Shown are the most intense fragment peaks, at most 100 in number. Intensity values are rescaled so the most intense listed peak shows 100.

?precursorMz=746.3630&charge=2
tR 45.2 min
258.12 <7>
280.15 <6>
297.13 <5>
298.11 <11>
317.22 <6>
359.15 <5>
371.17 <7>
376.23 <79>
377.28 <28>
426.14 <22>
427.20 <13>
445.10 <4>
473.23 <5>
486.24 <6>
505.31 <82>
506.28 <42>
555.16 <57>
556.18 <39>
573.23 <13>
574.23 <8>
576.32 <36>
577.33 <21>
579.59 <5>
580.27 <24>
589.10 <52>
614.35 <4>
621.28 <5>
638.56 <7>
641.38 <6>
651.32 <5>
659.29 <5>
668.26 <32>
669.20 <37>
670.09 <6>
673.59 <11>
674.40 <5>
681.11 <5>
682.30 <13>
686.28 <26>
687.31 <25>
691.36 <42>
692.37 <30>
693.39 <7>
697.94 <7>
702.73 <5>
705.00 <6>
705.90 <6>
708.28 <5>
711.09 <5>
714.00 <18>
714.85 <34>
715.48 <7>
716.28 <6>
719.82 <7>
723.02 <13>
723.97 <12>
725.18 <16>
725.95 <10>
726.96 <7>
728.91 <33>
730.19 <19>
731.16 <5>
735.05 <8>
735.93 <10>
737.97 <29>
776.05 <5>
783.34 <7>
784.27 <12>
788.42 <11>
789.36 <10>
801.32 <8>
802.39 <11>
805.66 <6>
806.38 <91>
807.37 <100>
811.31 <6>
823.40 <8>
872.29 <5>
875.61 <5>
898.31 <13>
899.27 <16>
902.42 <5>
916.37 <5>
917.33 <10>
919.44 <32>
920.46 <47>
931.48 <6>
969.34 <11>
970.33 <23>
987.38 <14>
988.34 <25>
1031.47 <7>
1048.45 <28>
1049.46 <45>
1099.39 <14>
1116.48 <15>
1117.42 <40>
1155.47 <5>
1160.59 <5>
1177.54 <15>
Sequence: EWQELDDAEK(+229.16) (confident)
Mass error: +1.5 ppm | Explained intensity: 45% | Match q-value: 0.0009 | Protein match: 26S proteasome non-ATPase regulatory subunit 2 (PSMD2, Q13200) | Precursor neutral mass: 1490.711 Da | Order taken from the database: E1-W2
Fragment annotation:
| m/z | ion |
|---|---|
| 806.38 | y5 |
| 505.31 | y2 |
| 376.23 | y1 |
| 555.16 | b4-H2O |
| 589.10 | y8(2+) |
| 691.36 | y4 |
| 576.32 | y3 |
| 919.44 | y6 |
| 668.26 | b5-H2O |
| 377.28 | y1 isotope |
| 1048.45 | y7 |
| 686.28 | b5 |
| 970.33 | b8-NH3 |
| 426.14 | b3-H2O |
| 899.27 | b7-NH3 |
| 1116.48 | b9 |
| 987.38 | b8 |
| 1099.39 | b9-NH3 |
| 573.23 | b4 |
| 898.31 | b7-H2O |
| 784.27 | b6-NH3 |
| 969.34 | b8-H2O |
| 788.42 | y5-H2O |
| 298.11 | b2-H2O |
| 801.32 | b6 |
| 1031.47 | y7-NH3 |
| 783.34 | b6-H2O |
| 916.37 | b7 |
| 359.15 | y1-NH3 |
| 902.42 | y6-NH3 |

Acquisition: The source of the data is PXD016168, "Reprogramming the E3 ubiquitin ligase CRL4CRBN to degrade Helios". Material from Homo sapiens was analysed. Sample conditions: run type: fraction series; strain: Jurkat; material: cells; health: T-cell acute lymphoblastic leukemia cell line; time: 4 hours; tmt channels: vehicle (DMSO) x3, ALV1 1 µM, ALV2 1 µM; fraction: 1. Peptides were generated by digestion with trypsin. Measured on Orbitrap Fusion Lumos (CID). MS2 resolution: low (0.5 m/z tolerance).